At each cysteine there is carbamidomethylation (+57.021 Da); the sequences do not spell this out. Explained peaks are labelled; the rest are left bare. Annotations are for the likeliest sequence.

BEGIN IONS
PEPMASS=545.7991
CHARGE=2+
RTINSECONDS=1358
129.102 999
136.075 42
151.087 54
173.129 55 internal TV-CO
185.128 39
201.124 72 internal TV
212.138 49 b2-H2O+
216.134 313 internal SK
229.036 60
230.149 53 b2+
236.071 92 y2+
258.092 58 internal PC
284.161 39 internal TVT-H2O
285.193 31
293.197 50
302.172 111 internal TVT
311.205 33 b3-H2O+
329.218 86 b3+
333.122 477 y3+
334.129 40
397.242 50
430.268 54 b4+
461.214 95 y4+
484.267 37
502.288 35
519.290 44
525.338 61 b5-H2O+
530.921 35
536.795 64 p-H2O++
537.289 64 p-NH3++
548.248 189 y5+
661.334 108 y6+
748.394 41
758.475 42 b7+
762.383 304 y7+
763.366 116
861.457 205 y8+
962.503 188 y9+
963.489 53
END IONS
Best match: KTVTISKPCG
Estimated probability: 99%
Mods: only the fixed ones
Theoretical neutral mass: 1089.5852 Da
Precursor mass error: -1.5 ppm
Source protein: Pleiotrophin (PTN, P21246)
Order not fixed by the main ion series: C9-G10

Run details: Source species: Homo sapiens. Recorded for this sample: material: frontal cortex; clinical group: Alzheimer's disease. Protein cleavage by Lys-N. The instrument in this experiment was Orbitrap Eclipse; ions were fragmented by HCD.